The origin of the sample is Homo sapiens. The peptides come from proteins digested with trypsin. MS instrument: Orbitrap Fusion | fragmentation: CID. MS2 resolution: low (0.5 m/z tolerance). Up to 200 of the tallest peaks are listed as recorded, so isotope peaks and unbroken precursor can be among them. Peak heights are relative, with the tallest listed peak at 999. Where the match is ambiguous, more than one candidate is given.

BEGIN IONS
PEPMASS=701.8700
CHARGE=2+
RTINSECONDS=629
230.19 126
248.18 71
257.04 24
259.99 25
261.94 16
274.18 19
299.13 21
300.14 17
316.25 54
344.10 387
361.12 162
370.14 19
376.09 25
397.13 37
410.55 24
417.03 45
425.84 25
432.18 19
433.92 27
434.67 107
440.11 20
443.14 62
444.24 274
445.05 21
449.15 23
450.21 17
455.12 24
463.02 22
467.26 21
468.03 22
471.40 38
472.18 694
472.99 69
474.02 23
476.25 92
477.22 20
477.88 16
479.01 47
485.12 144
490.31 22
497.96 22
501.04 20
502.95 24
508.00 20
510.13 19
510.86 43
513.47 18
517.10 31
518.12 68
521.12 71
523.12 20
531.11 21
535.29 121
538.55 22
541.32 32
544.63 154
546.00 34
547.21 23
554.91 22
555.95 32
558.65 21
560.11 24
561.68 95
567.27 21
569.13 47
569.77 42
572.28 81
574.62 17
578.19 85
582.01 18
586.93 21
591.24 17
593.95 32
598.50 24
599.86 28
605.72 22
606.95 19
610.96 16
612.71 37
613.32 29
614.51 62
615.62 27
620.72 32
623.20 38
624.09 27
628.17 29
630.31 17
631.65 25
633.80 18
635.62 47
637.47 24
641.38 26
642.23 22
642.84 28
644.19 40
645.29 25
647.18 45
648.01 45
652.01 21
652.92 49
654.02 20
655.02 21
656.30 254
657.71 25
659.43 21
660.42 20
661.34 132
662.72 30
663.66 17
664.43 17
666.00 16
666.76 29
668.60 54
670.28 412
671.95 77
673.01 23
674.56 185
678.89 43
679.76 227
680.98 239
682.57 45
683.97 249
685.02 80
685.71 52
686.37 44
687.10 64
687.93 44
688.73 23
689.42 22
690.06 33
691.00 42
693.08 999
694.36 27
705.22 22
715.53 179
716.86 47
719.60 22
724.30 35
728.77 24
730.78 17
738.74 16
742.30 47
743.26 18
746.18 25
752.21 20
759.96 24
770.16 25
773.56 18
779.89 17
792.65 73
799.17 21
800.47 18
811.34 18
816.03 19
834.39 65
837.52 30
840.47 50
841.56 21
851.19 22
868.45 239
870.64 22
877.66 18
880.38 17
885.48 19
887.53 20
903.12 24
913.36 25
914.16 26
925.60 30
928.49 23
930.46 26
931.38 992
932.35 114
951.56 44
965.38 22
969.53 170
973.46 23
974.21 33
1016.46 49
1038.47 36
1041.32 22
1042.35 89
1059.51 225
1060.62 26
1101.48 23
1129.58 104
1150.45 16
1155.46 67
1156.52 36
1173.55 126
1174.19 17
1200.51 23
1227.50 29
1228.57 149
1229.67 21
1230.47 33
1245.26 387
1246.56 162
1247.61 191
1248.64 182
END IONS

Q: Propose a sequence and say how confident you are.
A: (tmt)-NQPEK(ac)TC(cam)VR
Certainty: secure

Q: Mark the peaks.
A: a1 at 316.25, b1 at 344.10, b5^2+ at 434.67, a2 at 444.24, b2 at 472.18, b2 isotope at 472.99, y4 at 535.29, a3 at 541.32, parent-18^2+ at 693.08, y6 at 834.39, b5 at 868.45, y7 at 931.38, y7 isotope at 932.35, b6 at 969.53, y8 at 1059.51, y8 isotope at 1060.62, b7 at 1129.58, b8 at 1228.57, b8 isotope at 1229.67

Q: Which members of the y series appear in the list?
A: y4, y6, y7 and y8.

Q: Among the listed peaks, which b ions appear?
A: b1, b2, b5, b6, b7 and b8.

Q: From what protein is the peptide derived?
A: YTH domain-containing protein 1 (YTHDC1, Q96MU7), residues 128 to 136.

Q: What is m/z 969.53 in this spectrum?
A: The ion b6 accounts for m/z 969.53: the first 6 residues (NQPEKT), charge 1+.